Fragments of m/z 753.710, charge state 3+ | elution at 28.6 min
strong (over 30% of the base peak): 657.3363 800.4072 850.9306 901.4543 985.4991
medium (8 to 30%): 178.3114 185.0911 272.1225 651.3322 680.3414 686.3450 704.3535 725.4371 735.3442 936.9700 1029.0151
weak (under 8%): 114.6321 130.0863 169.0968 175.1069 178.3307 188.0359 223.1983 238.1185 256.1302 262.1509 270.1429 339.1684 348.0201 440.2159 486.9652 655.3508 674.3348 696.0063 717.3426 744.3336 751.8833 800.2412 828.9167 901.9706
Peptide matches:
1. TTSPATTPSASTQRPTSPVESR, probability 0.90
Explained intensity: 73%
Bond coverage: 8 of 21
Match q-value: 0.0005
Neutral mass: 2258.108 Da
Matched peaks:
169.10 int PA
175.11 a2
185.09 b2-H2O
238.12 int SPA-H2O
256.13 int SPA
262.15 y2
270.14 int PAT
272.12 b3-H2O
440.22 b5-H2O
657.34 y19(3+)
686.35 y20(3+)
751.88 y14(2+)
800.41 y15(2+)
850.93 y16(2+)
901.45 y17(2+)
936.97 y18(2+)
985.50 y19(2+)
1029.02 y20(2+)

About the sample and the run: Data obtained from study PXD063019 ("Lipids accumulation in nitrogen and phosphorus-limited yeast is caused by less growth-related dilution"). The study covers Yarrowia lipolytica and Rhodotorula toruloides. The digest was prepared with trypsin. Fragmentation | HCD.